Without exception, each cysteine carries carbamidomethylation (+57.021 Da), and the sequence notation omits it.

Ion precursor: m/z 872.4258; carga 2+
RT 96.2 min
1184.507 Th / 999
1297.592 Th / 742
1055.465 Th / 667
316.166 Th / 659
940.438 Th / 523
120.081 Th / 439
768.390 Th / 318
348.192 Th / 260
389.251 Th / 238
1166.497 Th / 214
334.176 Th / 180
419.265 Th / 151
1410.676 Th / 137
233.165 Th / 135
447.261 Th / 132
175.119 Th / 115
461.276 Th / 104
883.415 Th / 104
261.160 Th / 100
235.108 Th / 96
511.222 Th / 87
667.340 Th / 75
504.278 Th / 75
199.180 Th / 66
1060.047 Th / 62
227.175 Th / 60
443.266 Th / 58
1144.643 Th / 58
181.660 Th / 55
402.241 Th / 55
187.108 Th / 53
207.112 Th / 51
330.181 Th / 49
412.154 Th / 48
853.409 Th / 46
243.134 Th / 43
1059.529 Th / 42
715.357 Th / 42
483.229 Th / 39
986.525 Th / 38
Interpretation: VSFLLEDGDTYDTLR, confident, 99%
PTMs: none; Elemental formula: C77H118N18O28; Mass error: +0.4 ppm; Cleavages seen: 12 of 14; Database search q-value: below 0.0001; Observed mass: 1742.837 Da
Peak annotations:
1184.507,y10
1297.592,y11
1055.465,y9
316.166,b3-H2O
940.438,y8
120.081,immonium F
768.390,y6
348.192,int. SFL
389.251,y3
1166.497,y10-H2O
334.176,b3
419.265,a4
1410.676,y12
233.165,int. FL-CO
447.261,b4
175.119,y1
461.276,int. SFLL
883.415,y7
261.160,int. FL
235.108,int. SF
667.340,y5
504.278,y4
199.180,int. LL-CO
227.175,int. LL
187.108,b2
207.112,int. SF-CO
330.181,int. SFL-H2O
243.134,int. LE

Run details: Origin (species): Mycobacterium tuberculosis H37Rv. The enzyme used for digestion was trypsin. Instrument = Orbitrap Eclipse.